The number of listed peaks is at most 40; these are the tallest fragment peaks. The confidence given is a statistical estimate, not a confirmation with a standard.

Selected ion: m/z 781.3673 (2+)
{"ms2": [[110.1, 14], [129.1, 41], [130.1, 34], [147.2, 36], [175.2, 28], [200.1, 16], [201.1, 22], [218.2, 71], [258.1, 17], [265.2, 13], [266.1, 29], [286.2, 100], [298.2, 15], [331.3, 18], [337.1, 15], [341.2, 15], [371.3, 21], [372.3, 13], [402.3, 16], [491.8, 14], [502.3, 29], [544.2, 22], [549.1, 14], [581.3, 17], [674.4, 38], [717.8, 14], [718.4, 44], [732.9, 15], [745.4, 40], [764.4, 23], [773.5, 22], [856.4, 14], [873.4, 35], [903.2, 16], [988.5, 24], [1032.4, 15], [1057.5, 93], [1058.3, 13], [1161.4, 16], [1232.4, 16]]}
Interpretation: (pyro)-EGPAEDHANQEAIAK
P(correct): 75%
Other candidates: something else (confidence 25%)
Measured neutral mass: 1560.720 Da
Annotated peaks:
110.1  immonium H
129.1  y(1)-H2O
147.2  y(1)
200.1  y(2)-H2O
201.1  y(2)-NH3
218.2  y(2)
266.1  b(3)
331.3  y(3)
337.1  b(4)
402.3  y(4)
549.1  y(10) 2+
581.3  b(6)
718.4  b(7)
773.5  y(7)

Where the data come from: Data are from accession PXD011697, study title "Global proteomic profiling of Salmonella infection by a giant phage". Sample from Salmonella phage SPN3US. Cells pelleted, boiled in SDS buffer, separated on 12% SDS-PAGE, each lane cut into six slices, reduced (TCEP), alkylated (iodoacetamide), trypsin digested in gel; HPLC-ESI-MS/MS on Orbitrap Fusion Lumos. Experimental condition: material: cells; medium: M9CA medium with glucose. The protein sample was treated with trypsin for digestion. Recorded on Orbitrap Fusion Lumos. Fragment tolerance: 0.5 m/z.